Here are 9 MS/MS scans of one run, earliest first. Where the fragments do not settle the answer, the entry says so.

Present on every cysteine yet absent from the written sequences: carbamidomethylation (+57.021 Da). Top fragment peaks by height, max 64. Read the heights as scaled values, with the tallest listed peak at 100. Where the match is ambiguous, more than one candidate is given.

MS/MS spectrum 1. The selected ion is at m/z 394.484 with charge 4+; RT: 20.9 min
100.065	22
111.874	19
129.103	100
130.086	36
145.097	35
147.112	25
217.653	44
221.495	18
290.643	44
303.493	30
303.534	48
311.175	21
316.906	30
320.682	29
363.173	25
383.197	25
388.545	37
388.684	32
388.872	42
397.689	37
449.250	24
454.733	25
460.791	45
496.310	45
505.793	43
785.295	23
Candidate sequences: unidentified

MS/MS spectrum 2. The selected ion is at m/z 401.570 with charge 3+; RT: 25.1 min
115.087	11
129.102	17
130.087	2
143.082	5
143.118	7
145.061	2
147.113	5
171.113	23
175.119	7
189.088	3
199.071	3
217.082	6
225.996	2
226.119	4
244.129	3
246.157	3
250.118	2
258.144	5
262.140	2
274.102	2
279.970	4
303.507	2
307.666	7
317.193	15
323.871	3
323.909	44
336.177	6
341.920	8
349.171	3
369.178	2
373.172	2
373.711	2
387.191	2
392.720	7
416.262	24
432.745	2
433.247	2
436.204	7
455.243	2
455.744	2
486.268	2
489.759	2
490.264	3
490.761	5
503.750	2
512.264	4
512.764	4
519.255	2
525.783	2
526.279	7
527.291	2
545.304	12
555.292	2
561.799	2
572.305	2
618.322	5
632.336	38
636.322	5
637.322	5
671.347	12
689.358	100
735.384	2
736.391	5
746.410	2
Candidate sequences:
1) LFLNGEIVAAR | 55%
Annotation: 175.119 -> y1, 246.157 -> y2, 317.193 -> y3, 416.262 -> y4, 545.304 -> b5

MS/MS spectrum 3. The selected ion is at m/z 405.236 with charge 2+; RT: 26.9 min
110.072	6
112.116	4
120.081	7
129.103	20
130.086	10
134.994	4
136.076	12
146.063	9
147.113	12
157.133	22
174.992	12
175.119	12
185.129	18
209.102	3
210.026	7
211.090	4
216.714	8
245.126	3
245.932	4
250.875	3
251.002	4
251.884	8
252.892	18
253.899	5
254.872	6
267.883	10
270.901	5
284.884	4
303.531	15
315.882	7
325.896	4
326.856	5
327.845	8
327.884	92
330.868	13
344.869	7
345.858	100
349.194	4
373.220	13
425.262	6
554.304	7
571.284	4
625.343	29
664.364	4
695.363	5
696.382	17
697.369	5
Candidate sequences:
1) LAAELHR | 80%
Annotation: 175.119 -> y1, 425.262 -> y3, 554.304 -> y4, 625.343 -> y5, 696.382 -> y6, 185.129 -> b2, 157.133 -> a2, 110.072 -> Imm-H

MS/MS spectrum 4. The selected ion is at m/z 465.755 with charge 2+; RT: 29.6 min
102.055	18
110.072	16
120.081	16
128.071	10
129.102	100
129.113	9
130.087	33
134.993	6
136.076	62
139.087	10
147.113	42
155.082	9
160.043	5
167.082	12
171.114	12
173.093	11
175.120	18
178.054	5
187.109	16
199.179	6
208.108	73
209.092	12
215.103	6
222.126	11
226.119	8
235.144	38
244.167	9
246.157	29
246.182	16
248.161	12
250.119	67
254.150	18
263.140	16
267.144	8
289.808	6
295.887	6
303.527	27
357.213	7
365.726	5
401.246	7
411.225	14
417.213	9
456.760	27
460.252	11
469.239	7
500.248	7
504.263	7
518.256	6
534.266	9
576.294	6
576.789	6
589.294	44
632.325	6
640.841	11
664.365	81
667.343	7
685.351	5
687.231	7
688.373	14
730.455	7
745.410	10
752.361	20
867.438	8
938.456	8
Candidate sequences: unidentified

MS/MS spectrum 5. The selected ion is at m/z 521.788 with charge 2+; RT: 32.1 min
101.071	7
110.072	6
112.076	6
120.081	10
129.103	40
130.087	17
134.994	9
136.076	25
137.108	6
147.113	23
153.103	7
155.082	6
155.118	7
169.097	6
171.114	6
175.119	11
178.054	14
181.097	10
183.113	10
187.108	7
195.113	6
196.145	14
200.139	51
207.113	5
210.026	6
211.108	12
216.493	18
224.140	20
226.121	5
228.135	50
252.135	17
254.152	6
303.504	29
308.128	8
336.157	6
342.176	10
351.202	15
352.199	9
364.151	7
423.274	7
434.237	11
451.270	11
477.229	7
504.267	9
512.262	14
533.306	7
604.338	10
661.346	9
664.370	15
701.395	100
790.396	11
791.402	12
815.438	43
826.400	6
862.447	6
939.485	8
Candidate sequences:
1) NLNPAVTASR | 95%
Chemical formula: C43H75N15O15
Monoisotopic mass: 1041.5567 Da
Annotation: 175.119 -> y1, 434.237 -> y4, 533.306 -> y5, 604.338 -> y6, 701.395 -> y7, 351.202 -> y7++, 815.438 -> y8, 228.135 -> b2, 342.176 -> b3, 211.108 -> b2-NH3, 200.139 -> a2

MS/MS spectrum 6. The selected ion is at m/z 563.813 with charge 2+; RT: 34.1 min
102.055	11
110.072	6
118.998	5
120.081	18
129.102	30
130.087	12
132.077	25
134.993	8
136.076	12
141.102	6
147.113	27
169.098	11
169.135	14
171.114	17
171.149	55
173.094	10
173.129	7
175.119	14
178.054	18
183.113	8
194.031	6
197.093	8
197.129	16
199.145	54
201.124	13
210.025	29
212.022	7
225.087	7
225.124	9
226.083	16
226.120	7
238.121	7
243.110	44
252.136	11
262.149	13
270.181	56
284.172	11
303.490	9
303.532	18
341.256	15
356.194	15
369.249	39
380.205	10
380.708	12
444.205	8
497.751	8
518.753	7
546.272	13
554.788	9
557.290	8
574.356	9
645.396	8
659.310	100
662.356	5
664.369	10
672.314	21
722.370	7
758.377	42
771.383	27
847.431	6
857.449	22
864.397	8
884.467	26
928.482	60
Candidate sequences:
1) VVAVVPSNGER | 80%
Annotation: 175.119 -> y1, 659.310 -> y6, 758.377 -> y7, 857.449 -> y8, 928.482 -> y9, 199.145 -> b2, 270.181 -> b3, 369.249 -> b4, 171.149 -> a2, 341.256 -> a4, 102.055 -> Imm-E

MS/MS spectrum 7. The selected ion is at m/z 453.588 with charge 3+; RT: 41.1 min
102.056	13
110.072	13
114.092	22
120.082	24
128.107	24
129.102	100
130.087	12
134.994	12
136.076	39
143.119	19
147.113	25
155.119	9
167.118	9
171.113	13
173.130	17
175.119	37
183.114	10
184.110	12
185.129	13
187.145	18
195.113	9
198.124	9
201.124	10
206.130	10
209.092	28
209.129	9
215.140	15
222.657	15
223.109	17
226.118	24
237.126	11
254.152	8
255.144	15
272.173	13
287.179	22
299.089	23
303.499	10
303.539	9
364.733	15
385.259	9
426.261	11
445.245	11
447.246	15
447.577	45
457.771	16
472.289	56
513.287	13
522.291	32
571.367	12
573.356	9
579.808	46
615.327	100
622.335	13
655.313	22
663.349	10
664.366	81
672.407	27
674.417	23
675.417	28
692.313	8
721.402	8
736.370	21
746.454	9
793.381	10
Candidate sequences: no confident match

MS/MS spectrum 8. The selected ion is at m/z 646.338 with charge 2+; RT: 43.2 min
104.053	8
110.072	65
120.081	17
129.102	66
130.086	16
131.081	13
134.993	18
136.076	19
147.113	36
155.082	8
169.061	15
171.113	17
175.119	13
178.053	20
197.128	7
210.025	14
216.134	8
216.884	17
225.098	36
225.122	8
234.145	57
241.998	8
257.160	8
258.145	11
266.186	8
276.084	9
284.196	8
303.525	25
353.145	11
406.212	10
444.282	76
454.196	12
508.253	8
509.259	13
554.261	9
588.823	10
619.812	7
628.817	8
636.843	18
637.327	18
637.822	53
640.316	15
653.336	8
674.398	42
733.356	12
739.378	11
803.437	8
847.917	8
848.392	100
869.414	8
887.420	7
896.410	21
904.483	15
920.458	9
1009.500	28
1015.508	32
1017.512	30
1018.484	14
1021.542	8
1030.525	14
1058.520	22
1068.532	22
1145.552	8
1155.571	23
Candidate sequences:
1) DRFNISDPISK | 80%
Annotation: 147.113 -> y1, 234.145 -> y2, 444.282 -> y4, 588.823 -> y10++, 733.356 -> b6, 848.392 -> b7, 1058.520 -> b9, 1145.552 -> b10, 129.102 -> y1-H2O, 130.086 -> y1-NH3, 216.134 -> y2-H2O, 1030.525 -> a9, 637.327 -> precursor-H2O++, 637.822 -> precursor-NH3++, 120.081 -> Imm-F

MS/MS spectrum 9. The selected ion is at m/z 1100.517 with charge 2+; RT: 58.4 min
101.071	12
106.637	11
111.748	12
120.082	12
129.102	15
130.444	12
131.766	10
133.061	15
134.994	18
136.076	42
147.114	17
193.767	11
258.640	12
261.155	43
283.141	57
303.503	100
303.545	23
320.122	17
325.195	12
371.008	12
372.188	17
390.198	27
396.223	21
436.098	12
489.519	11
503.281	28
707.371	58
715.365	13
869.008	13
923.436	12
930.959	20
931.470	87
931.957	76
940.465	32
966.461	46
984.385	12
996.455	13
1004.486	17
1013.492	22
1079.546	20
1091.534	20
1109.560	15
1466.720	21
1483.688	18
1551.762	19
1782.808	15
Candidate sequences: not identified

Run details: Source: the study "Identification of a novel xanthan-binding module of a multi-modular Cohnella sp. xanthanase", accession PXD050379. The origin of the sample is Cohnella sp. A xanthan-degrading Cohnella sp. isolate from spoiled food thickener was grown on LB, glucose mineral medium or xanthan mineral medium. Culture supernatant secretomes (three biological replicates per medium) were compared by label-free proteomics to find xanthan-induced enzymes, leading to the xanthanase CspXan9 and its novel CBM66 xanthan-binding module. Sample details: strain: 56 VKM B-36720; genome: JAZDQE000000000; material: culture supernatant (secretome); extract: in-gel tryptic digest. Proteolysis: trypsin. Fragment spectra were generated by HCD and measured on Q Exactive HF.